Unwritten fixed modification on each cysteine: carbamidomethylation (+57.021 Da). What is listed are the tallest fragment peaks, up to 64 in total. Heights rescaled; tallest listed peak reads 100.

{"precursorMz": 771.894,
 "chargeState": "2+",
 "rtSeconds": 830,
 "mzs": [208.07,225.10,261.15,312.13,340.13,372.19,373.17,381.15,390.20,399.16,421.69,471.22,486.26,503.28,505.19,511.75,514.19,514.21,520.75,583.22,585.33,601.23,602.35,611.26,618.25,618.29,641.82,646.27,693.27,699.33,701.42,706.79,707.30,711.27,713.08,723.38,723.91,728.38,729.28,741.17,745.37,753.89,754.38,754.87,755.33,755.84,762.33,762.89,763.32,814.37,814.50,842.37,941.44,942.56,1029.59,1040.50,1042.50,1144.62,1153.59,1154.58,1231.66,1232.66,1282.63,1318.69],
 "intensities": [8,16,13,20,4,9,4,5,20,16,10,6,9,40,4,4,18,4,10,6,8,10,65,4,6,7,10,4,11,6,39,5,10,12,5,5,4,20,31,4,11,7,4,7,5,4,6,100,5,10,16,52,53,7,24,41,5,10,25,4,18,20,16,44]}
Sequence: SHSSDSQIVVIENK, probability 99%
PTMs: none
Formula: C64H107N19O25
Calculated mass: 1541.7686 Da
Matched intensity: 84%
Cleavages seen: 12 of 13
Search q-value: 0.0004
Precursor neutral mass: 1541.773 Da
Stretches of unproven order: N13-K14
Explained peaks: b(2) (225.10) | b(3) (312.13) | y(3)-H2O (372.19) | y(3)-NH3 (373.17) | b(4)-H2O (381.15) | y(3) (390.20) | b(4) (399.16) | b(8)++ (421.69) | b(9)++ (471.22) | y(4)-NH3 (486.26) | y(4) (503.28) | b(10)-H2O++ (511.75) | b(5) (514.19) | b(10)++ (520.75) | b(6)-H2O (583.22) | y(5)-NH3 (585.33) | b(6) (601.23) | y(5) (602.35) | b(12)++ (641.82) | y(6) (701.42) | b(7)-H2O (711.27) | y(13)++ (728.38) | b(7) (729.28) | precursor-H2O++ (762.89) | a(8) (814.37) | y(7) (814.50) | b(8) (842.37) | b(9) (941.44) | y(8) (942.56) | y(9) (1029.59) | b(10) (1040.50) | y(10) (1144.62) | b(11) (1153.59) | y(11) (1231.66) | y(11) 13C (1232.66) | b(12) (1282.63) | y(12) (1318.69)

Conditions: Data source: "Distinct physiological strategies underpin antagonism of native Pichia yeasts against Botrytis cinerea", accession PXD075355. Species in the dataset: Pichia kudriavzevii and Pichia kluyveri. Experimental condition: material: cells from culture; treatment: mono-culture. Protein digestion was performed with trypsin. Analysis was carried out on timsTOF Pro.